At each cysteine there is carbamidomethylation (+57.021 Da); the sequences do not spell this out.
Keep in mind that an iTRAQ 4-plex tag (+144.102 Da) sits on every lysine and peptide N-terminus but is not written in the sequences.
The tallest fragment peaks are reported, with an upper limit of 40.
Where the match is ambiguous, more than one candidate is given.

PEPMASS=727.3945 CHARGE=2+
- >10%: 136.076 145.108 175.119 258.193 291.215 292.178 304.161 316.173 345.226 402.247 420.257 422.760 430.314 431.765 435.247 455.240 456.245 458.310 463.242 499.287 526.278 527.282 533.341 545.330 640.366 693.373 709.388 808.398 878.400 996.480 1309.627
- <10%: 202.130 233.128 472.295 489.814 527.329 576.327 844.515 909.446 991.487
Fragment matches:
291.22,y1
420.26,y2
533.34,y3
693.37,y4
808.40,y5
909.45,y6
996.48,y7
258.19,b1
345.23,b2
458.31,b3
402.25,y2-H2O
527.33,b4-H2O
430.31,a3
145.11,whole tag
Putative peptide: LSLSTN(+0.98)CIEK (confidence 99%)
Mods: deamidation on N6; Molecular formula: C56[13C]6H108N14[15N]2O21S; Intensity explained: 30%; Cleavages seen: 9 of 9; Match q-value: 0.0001; Protein match: Dynein axonemal light chain 1 (Dnal1, Q05A62); Taxon: Mus musculus; Observed mass: 1452.774 Da

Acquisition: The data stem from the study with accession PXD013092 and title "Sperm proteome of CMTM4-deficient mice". The sample material stems from Mus musculus. Sample details: material: sperm; itraq mix: Cmtm4 knockout and wild type. Proteins were subjected to digestion with trypsin. The peptides were measured on Q Exactive.